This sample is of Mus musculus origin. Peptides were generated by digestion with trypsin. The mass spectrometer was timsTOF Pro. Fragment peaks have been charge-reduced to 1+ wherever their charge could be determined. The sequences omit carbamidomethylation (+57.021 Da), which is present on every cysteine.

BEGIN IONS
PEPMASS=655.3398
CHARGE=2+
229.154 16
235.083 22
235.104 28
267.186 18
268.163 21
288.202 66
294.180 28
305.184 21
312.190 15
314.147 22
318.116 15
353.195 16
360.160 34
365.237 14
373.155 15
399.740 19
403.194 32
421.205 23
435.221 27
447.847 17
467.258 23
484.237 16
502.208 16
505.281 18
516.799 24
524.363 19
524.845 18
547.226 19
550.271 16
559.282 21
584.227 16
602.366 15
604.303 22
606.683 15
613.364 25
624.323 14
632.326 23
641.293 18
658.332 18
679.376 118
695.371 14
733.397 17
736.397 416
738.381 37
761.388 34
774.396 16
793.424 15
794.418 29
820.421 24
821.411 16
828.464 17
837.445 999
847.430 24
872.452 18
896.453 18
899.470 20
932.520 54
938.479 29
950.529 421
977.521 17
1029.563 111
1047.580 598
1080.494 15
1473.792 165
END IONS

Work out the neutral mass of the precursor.
That works out to 1308.665 Da: (m/z − 1.00728) × 2.

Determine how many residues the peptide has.
11 residues.

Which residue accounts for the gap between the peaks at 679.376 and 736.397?
The two peaks differ by 57.021; this matches glycine (G), residue mass 57.021.

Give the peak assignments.
| m/z | ion |
|---|---|
| 288.202 | y2 |
| 679.376 | y5 |
| 736.397 | y6 |
| 837.445 | y7 |
| 950.529 | y8 |
| 1047.580 | y9 |
| 820.421 | y7-NH3 |
| 932.520 | y8-H2O |
| 467.258 | y8-NH3²⁺ |
| 1029.563 | y9-H2O |
| 294.180 | int. PLT-H2O |
| 312.190 | int. PLT |
| 421.205 | int. TGYV |
| 435.221 | int. LTGY |

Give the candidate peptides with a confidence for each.
DFPLTGYVELR
Match confidence: almost certain

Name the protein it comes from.
NADH dehydrogenase [ubiquinone] iron-sulfur protein 3, mitochondrial (Ndufs3, Q9DCT2), residues 200 to 210.

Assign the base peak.
The peak at m/z 837.445 belongs to y7, i.e. the last 7 residues (TGYVELR), charge 1+.

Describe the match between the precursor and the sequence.
Error -4.8 ppm vs. calculated m/z 655.3430.